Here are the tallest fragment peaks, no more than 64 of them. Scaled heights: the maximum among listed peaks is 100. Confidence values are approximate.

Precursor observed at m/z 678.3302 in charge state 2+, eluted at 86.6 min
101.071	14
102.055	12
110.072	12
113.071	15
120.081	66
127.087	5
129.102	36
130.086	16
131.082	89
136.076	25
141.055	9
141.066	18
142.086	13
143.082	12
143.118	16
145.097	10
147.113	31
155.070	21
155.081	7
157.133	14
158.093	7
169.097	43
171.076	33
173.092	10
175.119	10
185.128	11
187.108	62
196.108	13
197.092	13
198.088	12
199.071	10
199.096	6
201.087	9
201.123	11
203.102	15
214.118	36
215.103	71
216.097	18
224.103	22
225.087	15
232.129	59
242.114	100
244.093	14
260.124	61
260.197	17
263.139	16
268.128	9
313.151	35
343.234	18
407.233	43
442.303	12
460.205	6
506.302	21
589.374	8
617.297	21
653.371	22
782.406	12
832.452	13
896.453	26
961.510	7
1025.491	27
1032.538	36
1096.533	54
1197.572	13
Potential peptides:
- (+57.02)-TTAENEFVM(+15.99)LK: 0.80
- other: 0.20
Observed mass: 1354.646 Da
Fragment ions:
102.06: immonium E
120.08: immonium F
129.10: y1-H2O
130.09: y1-NH3
131.08: a1
145.10: internal TA-CO
147.11: y1
155.08: internal TA-H2O
173.09: internal TA
201.09: internal AE
216.10: internal EN-CO
232.13: a2
242.11: b2-H2O
244.09: internal EN
260.12: b2
260.20: y2
313.15: b3-H2O
343.23: y3-CH4SO
407.23: y3
442.30: y4-CH4SO
460.21: b4
506.30: y4
589.37: y5-CH4SO
653.37: y5
782.41: y6
832.45: y7-CH4SO
896.45: y7
1025.49: y8
1032.54: y9-CH4SO
1096.53: y9
1197.57: y10

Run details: The analysed material came from Homo sapiens. The sample: material: skin stratum corneum (tape strip); clinical group: normal skin. Digested with trypsin. MS instrument: Q Exactive | fragmentation: HCD.